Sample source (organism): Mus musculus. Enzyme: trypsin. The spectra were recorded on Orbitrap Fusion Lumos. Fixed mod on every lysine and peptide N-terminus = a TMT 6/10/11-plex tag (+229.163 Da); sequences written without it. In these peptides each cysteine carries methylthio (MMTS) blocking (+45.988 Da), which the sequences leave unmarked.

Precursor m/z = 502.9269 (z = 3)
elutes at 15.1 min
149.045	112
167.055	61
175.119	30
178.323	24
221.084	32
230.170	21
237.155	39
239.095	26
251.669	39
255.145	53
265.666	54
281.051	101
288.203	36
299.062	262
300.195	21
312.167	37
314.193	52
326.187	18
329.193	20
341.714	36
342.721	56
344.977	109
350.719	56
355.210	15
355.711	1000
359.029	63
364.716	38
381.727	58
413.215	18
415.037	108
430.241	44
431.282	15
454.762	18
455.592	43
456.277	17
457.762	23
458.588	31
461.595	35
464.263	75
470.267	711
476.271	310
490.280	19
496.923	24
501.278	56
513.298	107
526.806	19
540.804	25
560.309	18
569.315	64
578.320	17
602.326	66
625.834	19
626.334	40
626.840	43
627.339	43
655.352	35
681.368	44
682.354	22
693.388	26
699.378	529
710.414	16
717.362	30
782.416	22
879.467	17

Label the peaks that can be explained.
b5-H3PO4^2 = 355.711; precursor-H3PO4^3 = 470.267; y7 = 699.378; b3-NH3 = 513.298; y6 = 602.326; b10-H3PO4^2 = 569.315; y5 = 501.278; b3^2 = 265.666; y2-NH3 = 255.145; b4^2 = 314.193; y4 = 430.241; y7-H2O = 681.368; b2^2 = 237.155; y3-NH3 = 312.167; y1 = 175.119; b9-H3PO4^2 = 540.804; precursor-H2O^3 = 496.923; y7-NH3 = 682.354; y8-H3PO4 = 782.416; tag ion = 230.170; y3 = 329.193; b8-H3PO4^2 = 490.280; b7-H3PO4^2 = 454.762; y4-NH3 = 413.215; b2-NH3 = 456.277; y9-H3PO4 = 879.467; b5-H3PO4 = 710.414

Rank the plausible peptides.
SRGPT[Phospho]PTATGPR
Chance of being right: 0.99

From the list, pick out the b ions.
b2, b3 and b4.

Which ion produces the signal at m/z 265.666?
Assignment for m/z 265.666: b3^2, i.e. the first 3 residues (SRG), charge 2+.